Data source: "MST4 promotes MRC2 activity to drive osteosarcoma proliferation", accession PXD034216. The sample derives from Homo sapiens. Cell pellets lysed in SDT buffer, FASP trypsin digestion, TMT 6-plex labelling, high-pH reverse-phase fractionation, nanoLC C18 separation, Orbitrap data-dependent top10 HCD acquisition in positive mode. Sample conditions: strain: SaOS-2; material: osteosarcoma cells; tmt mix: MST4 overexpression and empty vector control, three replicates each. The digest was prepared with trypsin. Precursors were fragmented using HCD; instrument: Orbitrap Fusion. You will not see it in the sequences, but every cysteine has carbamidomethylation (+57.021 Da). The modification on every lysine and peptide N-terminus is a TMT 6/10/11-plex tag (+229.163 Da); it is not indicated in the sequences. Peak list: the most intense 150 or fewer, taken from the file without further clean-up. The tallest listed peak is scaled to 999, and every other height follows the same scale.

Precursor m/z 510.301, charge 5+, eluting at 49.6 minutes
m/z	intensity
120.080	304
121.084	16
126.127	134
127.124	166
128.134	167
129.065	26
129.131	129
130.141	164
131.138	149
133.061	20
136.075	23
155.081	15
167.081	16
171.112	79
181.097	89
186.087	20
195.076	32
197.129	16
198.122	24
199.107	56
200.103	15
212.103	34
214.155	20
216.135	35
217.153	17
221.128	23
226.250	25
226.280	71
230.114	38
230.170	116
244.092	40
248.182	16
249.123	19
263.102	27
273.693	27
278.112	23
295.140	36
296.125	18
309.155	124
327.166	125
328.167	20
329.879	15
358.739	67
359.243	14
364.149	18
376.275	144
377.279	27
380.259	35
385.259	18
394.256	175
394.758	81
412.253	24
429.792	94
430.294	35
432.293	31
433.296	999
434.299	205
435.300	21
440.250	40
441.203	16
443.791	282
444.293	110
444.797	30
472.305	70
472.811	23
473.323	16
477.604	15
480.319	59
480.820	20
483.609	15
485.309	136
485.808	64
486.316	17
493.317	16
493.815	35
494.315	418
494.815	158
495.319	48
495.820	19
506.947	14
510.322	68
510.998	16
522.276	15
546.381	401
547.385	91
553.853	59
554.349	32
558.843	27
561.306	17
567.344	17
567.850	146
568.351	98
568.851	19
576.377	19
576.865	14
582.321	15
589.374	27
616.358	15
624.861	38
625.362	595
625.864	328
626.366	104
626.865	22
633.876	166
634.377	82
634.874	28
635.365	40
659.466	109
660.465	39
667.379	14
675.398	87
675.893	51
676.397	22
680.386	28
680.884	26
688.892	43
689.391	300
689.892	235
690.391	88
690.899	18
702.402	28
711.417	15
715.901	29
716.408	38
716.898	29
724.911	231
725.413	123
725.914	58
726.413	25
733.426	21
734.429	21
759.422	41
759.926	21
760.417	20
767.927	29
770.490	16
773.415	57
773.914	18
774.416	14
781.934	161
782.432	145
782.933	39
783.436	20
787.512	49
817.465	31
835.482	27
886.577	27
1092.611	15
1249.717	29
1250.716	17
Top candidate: KEAVTFDQANPTQILGK
Estimated confidence: 99%
Next best: none close
Organism: Homo sapiens
Annotated peaks: 120.08 is imm. F, 121.08 is imm. F M+1, 126.13 is tag reporter, 127.12 is tag reporter, 128.13 is tag reporter, 129.13 is tag reporter, 130.14 is tag reporter, 131.14 is tag reporter, 171.11 is AV internal, 181.10 is PT-18 internal, 186.09 is AN internal, 199.11 is PT internal, 200.10 is QA internal, 212.10 is NP internal, 217.15 is y2^2, 221.13 is TF-28 internal, 230.11 is TQ internal, 230.17 is cleaved tag, 244.09 is DQ internal, 249.12 is TF internal, 263.10 is FD internal, 273.69 is y3^2, 309.16 is PTQ-18 internal, 327.17 is PTQ internal, 328.17 is PTQ internal M+1, 358.74 is b2^2, 359.24 is b2^2 M+1, 364.15 is TFD internal, 376.28 is y1, 377.28 is y1 M+1, 394.26 is b3^2, 394.76 is b3^2 M+1, 412.25 is QILG internal, 433.30 is y2, 434.30 is y2 M+1, 435.30 is y2 M+2, 440.25 is PTQI internal, 443.79 is b4^2, 444.29 is b4^2 M+1, 444.80 is b4^2 M+2, 485.31 is b5-18^2, 485.81 is b5-18^2 M+1, 493.32 is y7^2, 494.32 is b5^2, 494.82 is b5^2 M+1, 495.32 is b5^2 M+2, 495.82 is b5^2 M+3, 546.38 is y3, 547.39 is y3 M+1, 558.84 is b6-18^2, 567.85 is b6^2, 568.35 is b6^2 M+1, 568.85 is b6^2 M+2, 616.36 is b7-18^2, 625.36 is b7^2, 625.86 is b7^2 M+1, 626.37 is b7^2 M+2, 626.87 is b7^2 M+3, 659.47 is y4, 660.47 is y4 M+1, 680.39 is b8-18^2, 680.88 is b8-18^2 M+1, 689.39 is b8^2, 689.89 is b8^2 M+1, 690.39 is b8^2 M+2, 715.90 is b9-18^2, 716.41 is b9-18^2 M+1, 724.91 is b9^2, 725.41 is b9^2 M+1, 725.91 is b9^2 M+2, 726.41 is b9^2 M+3, 773.42 is b10-17^2, 773.91 is b10-17^2 M+1, 774.42 is b10-17^2 M+2, 781.93 is b10^2, 782.43 is b10^2 M+1, 782.93 is b10^2 M+2, 783.44 is b10^2 M+3, 787.51 is b3, 886.58 is b4, 1249.72 is b7, 1250.72 is b7 M+1